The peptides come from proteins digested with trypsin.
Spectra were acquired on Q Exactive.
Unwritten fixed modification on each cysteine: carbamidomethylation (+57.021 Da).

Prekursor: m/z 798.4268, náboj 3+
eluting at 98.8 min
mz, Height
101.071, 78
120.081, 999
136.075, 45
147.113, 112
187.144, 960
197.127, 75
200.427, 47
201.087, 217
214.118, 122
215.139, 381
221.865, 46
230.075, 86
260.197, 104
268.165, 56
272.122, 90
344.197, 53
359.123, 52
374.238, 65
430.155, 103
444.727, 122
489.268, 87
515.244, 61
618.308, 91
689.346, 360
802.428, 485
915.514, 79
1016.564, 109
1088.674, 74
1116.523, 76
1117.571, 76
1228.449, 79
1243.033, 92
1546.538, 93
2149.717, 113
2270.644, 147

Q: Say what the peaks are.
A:
147.113,y1
260.197,y2
374.238,y3
489.268,y4
618.308,y5
689.346,y6
802.428,y7
915.514,y8
1016.564,y9
215.139,b2
197.127,b2-18
268.165,b3-18
187.144,a2
201.087,int(AE)
214.118,int(VN)
230.075,int(DN)
272.122,int(AEA)
430.155,int(AEDN)
120.081,immonium F

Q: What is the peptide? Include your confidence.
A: TIAEAFGDVNVFLTIIAEDNIK (very strong)

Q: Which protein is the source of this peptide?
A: Uncharacterized protein (FUT82_10420, A0A0B7GTD6, Treponema phagedenis), residues 43 to 64.

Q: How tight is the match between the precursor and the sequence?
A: The mass error is +2.5 ppm, as the calculated m/z is 798.4248.

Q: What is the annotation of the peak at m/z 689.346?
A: The signal at m/z 689.346 corresponds to y6, namely the last 6 residues (AEDNIK), charge 1+.